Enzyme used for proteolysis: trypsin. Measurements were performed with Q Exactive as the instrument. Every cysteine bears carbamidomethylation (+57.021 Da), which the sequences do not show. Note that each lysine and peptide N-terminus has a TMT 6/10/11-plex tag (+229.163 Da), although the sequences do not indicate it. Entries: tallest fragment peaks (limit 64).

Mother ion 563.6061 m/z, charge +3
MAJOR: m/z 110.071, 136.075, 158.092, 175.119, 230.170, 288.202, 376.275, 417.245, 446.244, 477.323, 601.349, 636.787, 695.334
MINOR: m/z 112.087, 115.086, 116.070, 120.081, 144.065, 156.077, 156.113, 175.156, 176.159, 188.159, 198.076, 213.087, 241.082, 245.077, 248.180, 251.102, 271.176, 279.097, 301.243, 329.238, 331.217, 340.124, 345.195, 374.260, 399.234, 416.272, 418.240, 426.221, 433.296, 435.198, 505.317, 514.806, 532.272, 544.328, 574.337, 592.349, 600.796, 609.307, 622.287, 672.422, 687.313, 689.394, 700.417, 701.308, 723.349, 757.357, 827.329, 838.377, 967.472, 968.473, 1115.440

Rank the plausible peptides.
TN[+0.9840]YNDRYDEIR
Posterior probability: 0.99

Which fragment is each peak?
112.09 → Imm-R-NH3
136.08 → Imm-Y
158.09 → y1-NH3
175.12 → y1
230.17 → intact tag
245.08 → internal DE
251.10 → internal N[+0.9840]Y-CO
271.18 → y2-NH3
279.10 → internal N[+0.9840]Y
288.20 → y2
331.22 → b1
399.23 → y3-H2O
417.25 → y3
426.22 → y6 2+
435.20 → internal DRY
446.24 → b2
532.27 → y4
609.31 → b3
622.29 → y9 2+
636.79 → b8 2+
695.33 → y5
701.31 → b9 2+
723.35 → b4
838.38 → b5